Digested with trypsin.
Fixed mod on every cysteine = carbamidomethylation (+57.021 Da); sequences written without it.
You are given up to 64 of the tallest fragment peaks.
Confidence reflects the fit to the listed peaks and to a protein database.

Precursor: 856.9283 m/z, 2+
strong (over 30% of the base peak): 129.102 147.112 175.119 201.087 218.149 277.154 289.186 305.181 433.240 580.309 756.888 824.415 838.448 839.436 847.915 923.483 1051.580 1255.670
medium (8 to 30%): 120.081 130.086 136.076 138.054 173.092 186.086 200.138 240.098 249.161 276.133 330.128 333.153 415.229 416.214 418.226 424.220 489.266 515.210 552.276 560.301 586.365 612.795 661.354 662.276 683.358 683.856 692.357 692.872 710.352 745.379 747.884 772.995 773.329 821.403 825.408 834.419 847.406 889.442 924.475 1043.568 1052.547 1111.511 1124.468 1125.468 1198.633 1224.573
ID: AEEQGFKVYTAAEAAK 99%
Formula: C76H117N19O26; Precursor mass error: +0.2 ppm; Intensity explained: 52%; Neutral mass: 1711.842 Da; Residues the ladder does not order: none
Peak identities: 147.112 [y1] | 218.149 [y2] | 289.186 [y3] | 418.226 [y4] | 489.266 [y5] | 560.301 [y6] | 661.354 [y7] | 824.415 [y8] | 923.483 [y9] | 1051.580 [y10] | 1198.633 [y11] | 1255.670 [y12] | 692.357 [y13^2+] | 756.888 [y14^2+] | 821.403 [y15^2+] | 201.087 [b2] | 330.128 [b3] | 515.210 [b5] | 662.276 [b6] | 889.442 [b8] | 1224.573 [b11] | 612.795 [b11^2+] | 129.102 [y1-H2O] | 130.086 [y1-NH3] | 200.138 [y2-H2O] | 683.358 [y13-H2O^2+] | 683.856 [y13-NH3^2+] | 747.884 [y14-H2O^2+] | 173.092 [a2] | 847.915 [prec-H2O^2+] | 186.086 [int. QG] | 333.153 [int. QGF] | 120.081 [imm. F] | 136.076 [imm. Y]